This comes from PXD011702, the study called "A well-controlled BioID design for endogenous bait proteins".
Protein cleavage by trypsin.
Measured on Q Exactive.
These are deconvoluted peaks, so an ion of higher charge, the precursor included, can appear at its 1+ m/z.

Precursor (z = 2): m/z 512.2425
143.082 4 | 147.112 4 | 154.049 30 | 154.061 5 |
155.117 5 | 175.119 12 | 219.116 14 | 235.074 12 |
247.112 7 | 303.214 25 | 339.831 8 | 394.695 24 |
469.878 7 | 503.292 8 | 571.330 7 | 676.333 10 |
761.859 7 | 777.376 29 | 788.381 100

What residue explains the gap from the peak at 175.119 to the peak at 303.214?
The spacing of 128.095 matches lysine (K), whose residue mass is 128.095.

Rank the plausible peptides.
M[+15.9949]VTEEDKR
Match confidence: 0.99
Close rivals: none

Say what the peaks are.
* 175.119 = y1
* 219.116 = a2
* 247.112 = b2
* 303.214 = y2
* 676.333 = y5
* 777.376 = y6

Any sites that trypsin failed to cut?
The enzyme failed to cut after K7, giving a count of 1.

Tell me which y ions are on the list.
y1, y2, y5 and y6.

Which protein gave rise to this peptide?
Eukaryotic initiation factor 4A-I (EIF4A1, P60842), residues 375 to 382.